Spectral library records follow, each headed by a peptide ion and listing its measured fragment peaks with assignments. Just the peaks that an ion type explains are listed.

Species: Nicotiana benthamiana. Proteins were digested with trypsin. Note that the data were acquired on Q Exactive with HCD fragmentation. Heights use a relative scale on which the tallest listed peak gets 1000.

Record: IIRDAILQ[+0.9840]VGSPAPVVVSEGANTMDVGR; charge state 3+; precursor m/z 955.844
169.13 223 internal PV-28
175.12 215 y1
197.13 358 internal PV
199.18 145 a2
227.18 156 b2
232.14 266 y2
296.20 268 internal PVV
331.21 292 y3
682.43 165 b6
765.89 124 y15^2
792.37 193 y7
795.51 209 b7
863.41 181 y8
920.42 792 y9
924.55 401 b8
1023.62 359 b9
1049.46 428 y10
1080.65 167 b10
1136.50 1000 y11
1149.66 163 b11-18
1167.67 490 b11
1235.56 635 y12
1335.77 697 b13
1530.75 393 y15
1630.97 161 b16
1698.87 150 y17
ID confidence: very strong

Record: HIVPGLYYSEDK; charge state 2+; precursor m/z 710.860
155.08 96 internal PG
169.13 71 internal VP-28
197.13 68 internal VP
223.15 789 a2
251.15 528 b2
262.14 101 y2
332.21 651 b3-18
350.22 282 b3
431.23 64 internal PGLY
478.21 112 y4
641.28 127 y5
804.34 77 y6
974.45 95 y8
1071.50 1000 y9
1152.56 77 y10-18
1170.56 623 y10
1283.65 101 y11
ID confidence: very strong

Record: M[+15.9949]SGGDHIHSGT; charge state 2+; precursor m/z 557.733
159.08 345 y2-18
171.08 203 b2-64
207.08 763 a2
225.10 208 internal HS
235.07 756 b2
246.11 1000 y3-18
251.15 177 internal HI
264.12 149 y3
357.65 161 b7^2
383.17 244 y4-18
401.18 853 y4
412.18 272 y8^2
426.18 506 b8^2
440.70 310 y9^2
464.15 163 b5
469.70 171 b9^2
475.21 399 y10-18^2
484.21 201 y10^2
489.20 342 b10-18^2
498.20 220 b10^2
514.26 338 y5
525.73 730 precursor-64^2
537.21 177 b6-64
548.73 431 precursor-18^2
601.21 283 b6
650.29 146 b7-64
651.32 322 y6
714.28 355 b7
787.35 196 b8-64
823.36 290 y8
851.34 295 b8
862.38 232 y9-18
880.39 899 y9
949.41 182 y10-18
967.42 743 y10
977.40 154 b10-18
ID confidence: very strong